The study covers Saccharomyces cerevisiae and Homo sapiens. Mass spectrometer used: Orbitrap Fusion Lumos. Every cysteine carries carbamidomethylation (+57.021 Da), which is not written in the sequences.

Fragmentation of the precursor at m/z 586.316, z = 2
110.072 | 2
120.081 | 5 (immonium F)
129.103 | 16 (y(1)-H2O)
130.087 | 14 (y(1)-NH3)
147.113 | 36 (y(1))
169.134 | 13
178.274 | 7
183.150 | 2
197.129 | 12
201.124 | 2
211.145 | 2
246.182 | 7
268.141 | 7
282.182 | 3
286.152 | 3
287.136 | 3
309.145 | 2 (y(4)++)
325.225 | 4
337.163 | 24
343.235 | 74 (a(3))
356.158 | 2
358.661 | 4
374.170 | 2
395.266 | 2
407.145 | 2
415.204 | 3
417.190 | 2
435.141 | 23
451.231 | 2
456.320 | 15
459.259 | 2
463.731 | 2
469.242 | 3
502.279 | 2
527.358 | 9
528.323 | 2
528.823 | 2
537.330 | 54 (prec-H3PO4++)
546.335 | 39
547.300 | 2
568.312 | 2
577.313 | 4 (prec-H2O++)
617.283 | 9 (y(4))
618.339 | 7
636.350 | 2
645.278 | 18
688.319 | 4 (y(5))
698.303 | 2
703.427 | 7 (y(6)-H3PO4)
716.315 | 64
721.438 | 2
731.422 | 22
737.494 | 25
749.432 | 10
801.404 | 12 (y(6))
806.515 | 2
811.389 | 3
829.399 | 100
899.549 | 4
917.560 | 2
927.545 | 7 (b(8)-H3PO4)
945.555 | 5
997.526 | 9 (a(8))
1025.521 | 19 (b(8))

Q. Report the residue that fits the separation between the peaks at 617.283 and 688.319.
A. Observed difference: 71.036. Matching residue: alanine (A). Residue mass: 71.037.

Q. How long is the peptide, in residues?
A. It has 9 residues.

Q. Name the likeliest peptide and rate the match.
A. LEKLARS[Phospho]FK - almost certain, 99%

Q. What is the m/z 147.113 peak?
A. Identity of m/z 147.113: y(1) - the last residue (K), charge 1+.

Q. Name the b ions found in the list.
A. b8.